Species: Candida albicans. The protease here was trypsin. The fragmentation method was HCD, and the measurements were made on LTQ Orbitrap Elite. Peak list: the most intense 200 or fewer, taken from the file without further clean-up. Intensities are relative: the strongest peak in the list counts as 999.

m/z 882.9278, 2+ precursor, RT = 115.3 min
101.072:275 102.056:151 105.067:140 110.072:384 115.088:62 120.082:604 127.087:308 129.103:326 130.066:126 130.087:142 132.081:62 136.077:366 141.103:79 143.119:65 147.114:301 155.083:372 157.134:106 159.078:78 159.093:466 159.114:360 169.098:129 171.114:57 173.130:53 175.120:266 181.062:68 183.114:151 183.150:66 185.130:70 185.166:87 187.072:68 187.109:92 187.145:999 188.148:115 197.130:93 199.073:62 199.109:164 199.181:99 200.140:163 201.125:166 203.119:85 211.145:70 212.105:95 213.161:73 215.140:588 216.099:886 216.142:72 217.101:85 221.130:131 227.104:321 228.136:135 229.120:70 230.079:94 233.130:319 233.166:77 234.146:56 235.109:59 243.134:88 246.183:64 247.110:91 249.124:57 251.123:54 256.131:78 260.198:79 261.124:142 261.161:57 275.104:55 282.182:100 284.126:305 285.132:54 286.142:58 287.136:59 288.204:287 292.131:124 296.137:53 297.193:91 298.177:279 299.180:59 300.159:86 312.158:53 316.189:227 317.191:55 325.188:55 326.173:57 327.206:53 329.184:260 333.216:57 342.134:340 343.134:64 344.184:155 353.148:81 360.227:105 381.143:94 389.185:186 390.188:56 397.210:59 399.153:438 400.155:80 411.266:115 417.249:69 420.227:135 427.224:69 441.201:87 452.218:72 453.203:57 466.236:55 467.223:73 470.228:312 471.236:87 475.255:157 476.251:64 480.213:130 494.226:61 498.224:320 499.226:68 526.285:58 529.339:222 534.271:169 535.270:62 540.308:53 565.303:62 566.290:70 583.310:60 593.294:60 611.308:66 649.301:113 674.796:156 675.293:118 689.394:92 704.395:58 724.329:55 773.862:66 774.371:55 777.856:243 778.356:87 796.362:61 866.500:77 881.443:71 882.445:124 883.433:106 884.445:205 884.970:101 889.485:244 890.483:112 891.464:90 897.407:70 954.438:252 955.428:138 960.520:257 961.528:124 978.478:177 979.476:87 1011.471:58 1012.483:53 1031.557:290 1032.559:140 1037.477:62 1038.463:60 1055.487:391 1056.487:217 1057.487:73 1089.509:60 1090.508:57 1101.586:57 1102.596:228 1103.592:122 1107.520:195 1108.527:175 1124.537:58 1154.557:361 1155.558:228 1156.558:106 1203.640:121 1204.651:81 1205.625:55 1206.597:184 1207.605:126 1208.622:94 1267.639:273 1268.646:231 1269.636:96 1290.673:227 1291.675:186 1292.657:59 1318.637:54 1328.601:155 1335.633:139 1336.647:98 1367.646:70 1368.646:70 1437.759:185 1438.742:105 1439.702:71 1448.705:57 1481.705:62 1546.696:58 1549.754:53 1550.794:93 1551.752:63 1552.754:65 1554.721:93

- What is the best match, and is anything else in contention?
  GPEDVIVTGTFDNWSK
Confidence: very strong

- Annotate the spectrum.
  [(102.056, "immonium E"), (120.082, "immonium F"), (127.087, "a2"), (129.103, "y1-H2O"), (130.087, "y1-NH3"), (147.114, "y1"), (155.083, "b2"), (159.093, "immonium W"), (234.146, "y2"), (256.131, "a3"), (284.126, "b3"), (285.132, "b3 13C"), (342.134, "internal PED"), (343.134, "internal PED 13C"), (381.143, "b4-H2O"), (399.153, "b4"), (400.155, "b4 13C"), (420.227, "y3"), (441.201, "internal PEDV"), (470.228, "a5"), (471.236, "a5 13C"), (480.213, "b5-H2O"), (498.224, "b5"), (499.226, "b5 13C"), (534.271, "y4"), (535.270, "y4 13C"), (583.310, "a6"), (593.294, "b6-H2O"), (611.308, "b6"), (649.301, "y5"), (796.362, "y6"), (954.438, "y8"), (1037.477, "y9-H2O"), (1038.463, "y9-NH3"), (1055.487, "y9"), (1056.487, "y9 13C"), (1057.487, "y9 13C2"), (1154.557, "y10"), (1155.558, "y10 13C"), (1156.558, "y10 13C2"), (1267.639, "y11"), (1268.646, "y11 13C"), (1328.601, "b13-NH3")]

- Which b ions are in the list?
  b2, b3, b4, b5 and b6.

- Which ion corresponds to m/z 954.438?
  mz=954.438; ion=y8; description=the last 8 residues (GTFDNWSK), charge 1+